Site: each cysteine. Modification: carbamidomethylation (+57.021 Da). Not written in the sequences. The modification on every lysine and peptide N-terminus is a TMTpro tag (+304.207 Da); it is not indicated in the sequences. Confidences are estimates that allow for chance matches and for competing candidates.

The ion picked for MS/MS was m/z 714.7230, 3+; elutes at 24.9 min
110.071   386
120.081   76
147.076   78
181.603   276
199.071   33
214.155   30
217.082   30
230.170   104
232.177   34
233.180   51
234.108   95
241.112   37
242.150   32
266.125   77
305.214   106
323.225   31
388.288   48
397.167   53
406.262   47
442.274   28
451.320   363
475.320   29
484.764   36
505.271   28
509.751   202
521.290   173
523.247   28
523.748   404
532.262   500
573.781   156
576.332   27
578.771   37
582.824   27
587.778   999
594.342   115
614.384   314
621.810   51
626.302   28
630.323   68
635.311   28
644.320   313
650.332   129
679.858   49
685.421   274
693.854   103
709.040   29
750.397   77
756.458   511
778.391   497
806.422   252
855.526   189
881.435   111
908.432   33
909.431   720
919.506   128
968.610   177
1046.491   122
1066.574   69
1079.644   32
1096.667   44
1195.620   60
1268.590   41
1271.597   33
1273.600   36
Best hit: TN[Deamidated]EQMHQLVAAYK
Confidence in the match: high
Not ruled out: -
PTMs: deamidation on N2; Mass error: +1.7 ppm; Matched intensity: 69%; Bonds covered: 12 of 12; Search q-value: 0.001; Measured neutral mass: 2141.147 Da; Order taken from the database: none
Matched peaks:
110.071   386 = immonium H
120.081   76 = n/a
147.076   78 = n/a
181.603   276 = n/a
199.071   33 = n/a
214.155   30 = int(QL-CO)
217.082   30 = n/a
230.170   104 = n/a
232.177   34 = n/a
233.180   51 = n/a
234.108   95 = n/a
241.112   37 = n/a
242.150   32 = int(QL)
266.125   77 = int(HQ)
305.214   106 = intact tag
323.225   31 = n/a
388.288   48 = n/a
397.167   53 = int(QMH)
406.262   47 = b1
442.274   28 = n/a
451.320   363 = y1
475.320   29 = n/a
484.764   36 = n/a
505.271   28 = n/a
509.751   202 = n/a
521.290   173 = b2
523.247   28 = n/a
523.748   404 = b6²⁺
532.262   500 = n/a
573.781   156 = n/a
576.332   27 = n/a
578.771   37 = b7-H2O²⁺
582.824   27 = n/a
587.778   999 = b7²⁺
594.342   115 = n/a
614.384   314 = y2
621.810   51 = n/a
626.302   28 = n/a
630.323   68 = n/a
635.311   28 = b8-H2O²⁺
644.320   313 = b8²⁺
650.332   129 = b3
679.858   49 = n/a
685.421   274 = y3
693.854   103 = b9²⁺
709.040   29 = parent-NH3³⁺
750.397   77 = a4
756.458   511 = y4
778.391   497 = b4
806.422   252 = n/a
855.526   189 = y5
881.435   111 = a5
908.432   33 = n/a
909.431   720 = b5
919.506   128 = n/a
968.610   177 = y6
1046.491   122 = b6
1066.574   69 = n/a
1079.644   32 = y7-NH3
1096.667   44 = y7
1195.620   60 = n/a
1268.590   41 = n/a
1271.597   33 = n/a
1273.600   36 = n/a

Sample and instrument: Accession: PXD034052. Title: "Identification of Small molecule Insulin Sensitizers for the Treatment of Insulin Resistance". Organism(s): Mus musculus. The sample: multiplex: pooled TMTpro-16plex channels of mixed experimental conditions. The digestion used trypsin. The peptide ions were fragmented by HCD; the mass spectrometer was Orbitrap Eclipse.